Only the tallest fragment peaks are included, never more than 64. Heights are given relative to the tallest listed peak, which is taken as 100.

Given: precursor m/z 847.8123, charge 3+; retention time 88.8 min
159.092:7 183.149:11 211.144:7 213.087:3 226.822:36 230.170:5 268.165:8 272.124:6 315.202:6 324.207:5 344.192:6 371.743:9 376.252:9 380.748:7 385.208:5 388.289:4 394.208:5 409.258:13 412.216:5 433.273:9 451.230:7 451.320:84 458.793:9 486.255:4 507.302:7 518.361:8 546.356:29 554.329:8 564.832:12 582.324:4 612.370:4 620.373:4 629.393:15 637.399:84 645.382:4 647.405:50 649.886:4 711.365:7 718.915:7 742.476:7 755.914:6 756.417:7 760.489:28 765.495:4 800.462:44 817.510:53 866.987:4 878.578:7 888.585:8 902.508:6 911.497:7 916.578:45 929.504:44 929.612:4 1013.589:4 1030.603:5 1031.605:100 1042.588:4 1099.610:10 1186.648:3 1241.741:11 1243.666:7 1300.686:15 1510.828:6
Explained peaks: 451.320 -> y1 +K(+304.21), 637.399 -> y2 +W, 800.462 -> y3 +Y, 929.504 -> y4 +E, 1042.588 -> y5 +I, 1099.610 -> y6 +G, 1186.648 -> y7 +S, 1243.666 -> y8 +G, 1300.686 -> y9 +G, 1510.828 -> y11 +PL, 755.914 -> y11++, 376.252 -> b1 +(+304.21)-A, 433.273 -> b2 +G, 546.356 -> b3 +L, 647.405 -> b4 +T, 760.489 -> b5 +L, 817.510 -> b6 +G, 916.578 -> b7 +V, 1031.605 -> b8 +D, 1241.741 -> b10 +PL, 620.373 -> y2-NH3, 911.497 -> y4-H2O, 629.393 -> b4-H2O, 742.476 -> b5-H2O, 1013.589 -> b8-H2O, 518.361 -> a3, 888.585 -> a7, 183.149 -> internal PL-CO, 211.144 -> internal PL, 213.087 -> internal DP, 268.165 -> internal PLG, 272.124 -> internal GVD, 385.208 -> internal LGVD, 412.216 -> internal PLGGS, 159.092 -> imm(W), 756.417 -> y11++ isotope
Best match: (+304.21)-AGLTLGVDPLGGSGIEYWK(+304.21)
Posterior probability: 99%
Other candidates: none
Chemical formula: C105[13C]14H187N23[15N]4O33; Theoretical neutral mass: 2540.4136 Da; Observed mass: 2540.415 Da; Residues the ladder does not order: P9-L10

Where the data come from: The enzyme used for digestion was trypsin. Spectrometer: Orbitrap Fusion Lumos.